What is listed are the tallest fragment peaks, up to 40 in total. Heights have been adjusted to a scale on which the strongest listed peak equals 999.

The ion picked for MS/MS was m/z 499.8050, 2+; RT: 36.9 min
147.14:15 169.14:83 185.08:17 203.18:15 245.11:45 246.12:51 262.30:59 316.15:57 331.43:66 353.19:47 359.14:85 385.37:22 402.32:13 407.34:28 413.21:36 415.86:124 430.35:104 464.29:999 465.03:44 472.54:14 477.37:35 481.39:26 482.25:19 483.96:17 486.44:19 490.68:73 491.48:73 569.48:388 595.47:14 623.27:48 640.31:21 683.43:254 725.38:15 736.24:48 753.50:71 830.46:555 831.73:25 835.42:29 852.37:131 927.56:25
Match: APFNPIIVK - 99%
Mods: none
Calculated monoisotopic mass: 997.5961 Da
Precursor mass error: -0.6 ppm
Matched intensity: 82%
Backbone bonds with an ion: 7 of 8
Residues whose order the peaks leave open: P5-I6
Ion assignments: 147.14 y1, 246.12 y2, 359.14 y3, 569.48 y5, 683.43 y6, 830.46 y7, 415.86 y7^2, 927.56 y8, 464.29 y8^2, 169.14 b2, 316.15 b3, 430.35 b4, 640.31 b6, 753.50 b7, 852.37 b8, 413.21 b4-NH3, 623.27 b6-NH3, 736.24 b7-NH3, 835.42 b8-NH3

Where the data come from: Organism of origin: Verticillium longisporum. Sample details: strain: Vl43; material: culture supernatant (exoproteome); medium: simulated xylem medium; time: 4 days in test medium after 4 days pre-culture. The enzyme used for digestion was trypsin. Instrument used: LTQ Orbitrap Velos. Fragmentation used: CID. The fragment scans are low resolution (about ±0.5 m/z).